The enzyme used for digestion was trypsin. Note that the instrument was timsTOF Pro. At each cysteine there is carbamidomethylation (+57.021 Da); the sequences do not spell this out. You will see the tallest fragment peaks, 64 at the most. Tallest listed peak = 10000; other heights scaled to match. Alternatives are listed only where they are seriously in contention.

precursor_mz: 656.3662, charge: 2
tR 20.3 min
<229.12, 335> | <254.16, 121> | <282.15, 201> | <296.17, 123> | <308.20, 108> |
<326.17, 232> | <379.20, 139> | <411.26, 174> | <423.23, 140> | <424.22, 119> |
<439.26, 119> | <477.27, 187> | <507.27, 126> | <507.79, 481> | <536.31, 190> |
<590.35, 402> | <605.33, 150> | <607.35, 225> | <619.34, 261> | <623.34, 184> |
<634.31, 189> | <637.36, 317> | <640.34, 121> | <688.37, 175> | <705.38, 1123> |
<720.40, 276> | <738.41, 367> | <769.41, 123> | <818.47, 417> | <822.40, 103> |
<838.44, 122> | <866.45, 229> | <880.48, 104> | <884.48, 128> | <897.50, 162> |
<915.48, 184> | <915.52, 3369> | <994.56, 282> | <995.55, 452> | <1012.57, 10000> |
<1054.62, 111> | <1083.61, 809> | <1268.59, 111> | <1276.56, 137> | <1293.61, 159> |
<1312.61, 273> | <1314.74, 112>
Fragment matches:
* 477.27 = y4
* 590.35 = y5
* 705.38 = y6
* 818.47 = y7
* 915.52 = y8
* 1012.57 = y9
* 1083.61 = y10
* 607.35 = b6
* 994.56 = y9-H2O
* 995.55 = y9-NH3
* 282.15 = b3-H2O
* 379.20 = b4-H2O
* 308.20 = internal PPI
* 326.17 = internal PID
* 423.23 = internal PPID
* 439.26 = internal PIDL
* 536.31 = internal PPIDL
* 637.36 = internal PPIDLT
Leading candidate: EVAPPIDLTTQK
Confidence in the match: high, 99%
Modified residues: none
Chemical formula: C58H98N14O20
Calculated monoisotopic mass: 1310.7082 Da
Precursor error: +7.4 ppm
Bond coverage: 7 of 11
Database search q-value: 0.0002